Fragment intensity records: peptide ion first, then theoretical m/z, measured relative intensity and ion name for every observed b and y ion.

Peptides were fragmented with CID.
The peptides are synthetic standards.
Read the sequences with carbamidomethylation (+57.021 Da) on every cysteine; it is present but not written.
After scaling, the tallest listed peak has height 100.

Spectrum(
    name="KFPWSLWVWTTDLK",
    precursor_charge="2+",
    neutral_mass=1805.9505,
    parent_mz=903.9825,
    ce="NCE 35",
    mzs=np.array([260.197,276.171,373.223,375.224,431.737,473.253,476.271,559.303,577.319,581.319,615.827,624.835,646.335,716.874,717.874,759.419,763.398,766.401,774.388,830.930,839.935,862.467,945.498,1044.567,1048.546,1161.630,1230.646,1248.662,1331.693,1432.741,1434.742,1531.794,1547.768,1660.852,1678.863]),
    intensities=np.array([3,5,2,3,2,2,5,5,11,1,2,2,4,5,2,19,36,81,8,14,100,28,6,16,39,14,9,29,4,1,8,74,22,7,7]),
    label=["y2","b2","b3","y3","y7^2","b7^2","y4","b4","y5","y9^2","b9^2","y10^2","b5","b11^2","y11^2","b6","y6","y12^2","b12^2","b13^2","y13^2","y7","b7","b8","y8","y9","b9","y10","b10","b11","y11","y12","b12","b13","y13"]
)

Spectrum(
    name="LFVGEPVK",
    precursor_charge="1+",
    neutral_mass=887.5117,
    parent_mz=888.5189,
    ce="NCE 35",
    mzs=np.array([261.160,343.234,360.228,417.250,472.277,529.298,546.292,628.366,643.345,742.413,775.435]),
    intensities=np.array([1,100,4,1,5,35,10,47,10,18,10]),
    label=["b2","y3","b3","b4","y4","y5","b5","y6","b6","b7","y7"]
)

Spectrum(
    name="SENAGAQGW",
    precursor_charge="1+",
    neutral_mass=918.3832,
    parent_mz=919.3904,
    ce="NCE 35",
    mzs=np.array([331.125,390.177,402.162,459.183,461.214,518.236,530.221,589.273,658.279,703.316,715.301]),
    intensities=np.array([2,28,8,5,13,27,37,40,100,71,65]),
    label=["b3","y3","b4","b5","y4","y5","b6","y6","b7","y7","b8"]
)

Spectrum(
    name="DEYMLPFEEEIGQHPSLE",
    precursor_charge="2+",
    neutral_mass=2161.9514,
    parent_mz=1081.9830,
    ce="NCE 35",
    mzs=np.array([408.140,445.229,505.251,539.181,582.288,634.294,652.265,749.317,756.354,767.368,812.896,878.417,880.452,896.386,951.914,959.948,1008.456,1009.495,1024.469,1025.428,1138.537,1154.471,1267.580,1283.514,1396.598,1414.649,1453.619,1511.701,1581.678,1624.785,1718.737]),
    intensities=np.array([12,4,1,9,4,4,16,2,7,25,11,3,8,2,3,8,9,8,2,5,7,3,5,8,15,3,2,100,5,9,3]),
    label=["b3","y4","y9^2","b4","y5","y11^2","b5","b6","y13^2","y7","y14^2","y15^2","y8","b7","b16^2","y16^2","b17^2","y9","y17^2","b8","y10","b9","y11","b10","b11","y12","b12","y13","b13","y14","b14"]
)

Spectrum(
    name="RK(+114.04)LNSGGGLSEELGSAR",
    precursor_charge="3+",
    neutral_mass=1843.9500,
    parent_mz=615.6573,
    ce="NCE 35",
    mzs=np.array([246.156,256.669,333.188,357.206,381.193,385.717,390.210,399.246,414.228,424.709,442.738,481.251,499.281,503.294,509.762,512.330,538.273,542.797,566.783,607.318,626.373,632.336,667.321,671.839,713.405,728.381,756.892,761.379,770.427,800.408,827.448,835.926,844.932,848.411,884.470,961.495,997.554,1018.516,1075.538,1084.586]),
    intensities=np.array([3,1,14,2,1,5,54,2,3,4,11,8,100,30,3,4,2,38,3,25,5,27,2,31,5,64,45,36,5,12,9,9,62,71,6,3,7,2,1,1]),
    label=["y2","b3^2","y3","b5^2","y7^2","b6^2","y4","b2","b7^2","y8^2","b8^2","y9^2","b9^2","y5","y10^2","b3","y11^2","b10^2","y12^2","b11^2","b4","y6","y14^2","b12^2","b5","b13^2","b14^2","y7","b6","b15^2","b7","b16^2","y16^2","y8","b8","y9","b9","y10","y11","b10"]
)

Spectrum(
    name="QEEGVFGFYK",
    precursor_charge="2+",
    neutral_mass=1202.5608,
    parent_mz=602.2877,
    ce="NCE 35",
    mzs=np.array([258.108,310.176,387.151,409.216,444.173,457.245,473.737,514.266,538.258,543.241,661.334,690.309,760.403,817.424,894.399,946.467,1057.463,1075.510]),
    intensities=np.array([4,8,3,2,1,4,7,44,2,4,100,2,6,16,2,14,2,1]),
    label=["b2","y2","b3","y7^2","b4","y3","y8^2","y4","y9^2","b5","y5","b6","y6","y7","b8","y8","b9","y9"]
)

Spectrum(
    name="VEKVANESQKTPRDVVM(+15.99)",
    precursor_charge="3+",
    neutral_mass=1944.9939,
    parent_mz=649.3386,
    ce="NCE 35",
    mzs=np.array([229.118,265.122,357.213,364.190,385.706,417.213,456.282,481.260,527.319,557.299,588.806,607.822,635.318,710.348,732.371,734.399,745.867,770.404,791.913,795.401,833.419,841.447,859.449,890.981,923.970,961.514,985.495,1113.590]),
    intensities=np.array([4,2,4,2,2,2,13,4,3,3,14,15,1,9,26,3,61,5,12,88,20,14,77,100,9,4,4,2]),
    label=["b2","y2","b3","y3","b7^2","y7^2","b4","y8^2","b5","b10^2","y10^2","b11^2","y5","y12^2","y6","b13^2","y13^2","b7","b14^2","y14^2","y7","b15^2","y15^2","b16^2","y16^2","y8","b9","b10"]
)

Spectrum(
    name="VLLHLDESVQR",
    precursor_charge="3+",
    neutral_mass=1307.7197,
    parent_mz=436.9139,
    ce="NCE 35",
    mzs=np.array([175.119,213.160,245.143,303.178,309.664,346.211,367.177,402.246,410.732,423.719,454.248,463.303,489.278,492.249,503.782,548.791,567.811,576.387,618.321,691.414,733.348,820.456,846.432,907.488]),
    intensities=np.array([3,14,2,10,1,5,4,7,5,2,3,2,9,5,1,100,1,2,3,2,2,2,4,2]),
    label=["y1","b2","y4^2","y2","y5^2","b6^2","y6^2","y3","b7^2","y7^2","b8^2","b4","y4","y8^2","b9^2","y9^2","b10^2","b5","y5","b6","y6","b7","y7","b8"]
)

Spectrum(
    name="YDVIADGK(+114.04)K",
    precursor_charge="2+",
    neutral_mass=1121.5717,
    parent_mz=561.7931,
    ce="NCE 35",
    mzs=np.array([279.098,378.166,389.251,422.748,446.272,480.261,491.250,632.336,677.314,745.420,844.489,959.516,976.473]),
    intensities=np.array([30,44,3,15,39,3,15,100,13,61,24,4,5]),
    label=["b2","b3","y2","y7^2","y3","y8^2","b4","y5","b6","y6","y7","y8","b8"]
)

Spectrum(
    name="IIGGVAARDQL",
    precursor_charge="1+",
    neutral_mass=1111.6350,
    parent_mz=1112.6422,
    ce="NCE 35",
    mzs=np.array([375.187,511.324,582.361,602.326,673.363,738.462,829.453,853.489,886.474,981.548,999.558]),
    intensities=np.array([1,2,4,2,4,21,7,75,7,13,100]),
    label=["y3","b6","b7","y5","y6","b8","y8","b9","y9","b10","y10"]
)

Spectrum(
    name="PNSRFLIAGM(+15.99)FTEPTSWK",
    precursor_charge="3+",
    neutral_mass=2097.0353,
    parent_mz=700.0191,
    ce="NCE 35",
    mzs=np.array([210.616,212.103,261.140,299.135,301.656,309.666,333.192,358.198,374.187,414.740,420.224,424.711,450.259,455.236,478.769,498.245,521.272,552.287,571.763,600.274,602.305,618.325,625.821,635.792,676.345,692.334,715.389,740.866,747.367,748.876,789.393,822.411,828.473,839.917,848.415,883.433,899.510,900.461,943.977,956.531,976.472,995.483,1000.999,1103.567,1142.519,1199.540,1250.635,1270.577]),
    intensities=np.array([1,4,6,1,1,6,7,13,5,20,9,7,20,6,18,12,7,46,14,35,18,100,46,27,31,22,26,42,49,28,5,2,55,9,85,15,40,36,11,39,21,66,9,13,7,15,4,12]),
    label=["y3^2","b2","y4^2","b3","b5^2","y5^2","y2","b6^2","y6^2","b7^2","y3","y7^2","b8^2","b4","b9^2","y8^2","y4","b10^2","y9^2","y10^2","b5","y5","b11^2","y11^2","b12^2","y12^2","b6","b13^2","y6","y13^2","b14^2","y14^2","b7","b15^2","y7","b16^2","b8","y15^2","y16^2","b9","b17^2","y8","y17^2","b10","y9","y10","b11","y11"]
)